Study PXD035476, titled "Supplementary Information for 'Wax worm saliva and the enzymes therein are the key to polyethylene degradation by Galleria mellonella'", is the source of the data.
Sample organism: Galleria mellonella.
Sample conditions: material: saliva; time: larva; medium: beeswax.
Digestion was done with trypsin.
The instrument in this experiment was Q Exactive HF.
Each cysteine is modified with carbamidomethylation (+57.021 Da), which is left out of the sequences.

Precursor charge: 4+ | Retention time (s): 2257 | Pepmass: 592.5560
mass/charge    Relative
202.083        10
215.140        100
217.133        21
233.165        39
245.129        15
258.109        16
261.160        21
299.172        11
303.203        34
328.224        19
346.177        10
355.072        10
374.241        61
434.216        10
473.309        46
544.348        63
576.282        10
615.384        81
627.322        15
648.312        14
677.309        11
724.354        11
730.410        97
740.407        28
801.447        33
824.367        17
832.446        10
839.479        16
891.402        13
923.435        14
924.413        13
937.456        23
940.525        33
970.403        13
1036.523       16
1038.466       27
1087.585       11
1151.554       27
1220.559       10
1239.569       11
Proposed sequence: TIIFENPHGAAVDSNADAAVAGVK, probability 90%
Chemical formula: C103H163N29O35
Calculated mass: 2366.1866 Da
Mass error: +3.5 ppm
Share of listed intensity explained: 62%
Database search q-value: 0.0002
From protein: Apolipophorin isoform X1 (LOC113521068, A0A6J1X726)
Taxon: Galleria mellonella
Neutral mass: 2366.195 Da
Annotated peaks: SN internal = 202.083 | b2 = 215.140 | IF-CO internal = 233.165 | ADA internal = 258.109 | IF internal = 261.160 | GAAV internal = 299.172 | y3 = 303.203 | b3 = 328.224 | y4 = 374.241 | PHGAA internal = 434.216 | y5 = 473.309 | y6 = 544.348 | y7 = 615.384 | y8 = 730.410 | y9 = 801.447